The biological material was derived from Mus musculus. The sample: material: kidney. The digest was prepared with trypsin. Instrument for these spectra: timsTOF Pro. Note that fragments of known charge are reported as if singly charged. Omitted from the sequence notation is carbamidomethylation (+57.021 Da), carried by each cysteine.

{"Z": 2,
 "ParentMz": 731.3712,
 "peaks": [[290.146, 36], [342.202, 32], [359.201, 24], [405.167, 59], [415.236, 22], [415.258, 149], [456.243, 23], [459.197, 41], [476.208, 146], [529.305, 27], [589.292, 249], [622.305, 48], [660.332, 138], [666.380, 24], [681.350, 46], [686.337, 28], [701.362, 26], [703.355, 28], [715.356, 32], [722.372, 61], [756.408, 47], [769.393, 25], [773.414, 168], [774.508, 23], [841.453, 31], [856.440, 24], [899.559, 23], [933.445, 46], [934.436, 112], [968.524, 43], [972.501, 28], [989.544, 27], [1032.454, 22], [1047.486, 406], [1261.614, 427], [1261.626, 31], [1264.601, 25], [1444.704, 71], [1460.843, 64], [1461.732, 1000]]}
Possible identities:
1. TVK[hydroxyisobutyryl]NCLALADDR [90%]
Modified residues: hydroxyisobutyrylation on K3
Molecular formula: C60H104N18O22S
Explained intensity: 67%
Cleavages seen: 9 of 11
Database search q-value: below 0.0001
Taxon: Mus musculus
Residues the ladder does not order: T1-V2, D11-R12
Labelled peaks: [(290.146, "y2"), (405.167, "y3"), (415.258, "b3"), (476.208, "y4"), (529.305, "b4"), (589.292, "y5"), (622.305, "y10-H2O^2+"), (660.332, "y6"), (722.372, "prec-H2O^2+"), (773.414, "y7"), (933.445, "y8"), (968.524, "b8-H2O"), (1047.486, "y9"), (1261.626, "y10"), (1461.732, "prec")]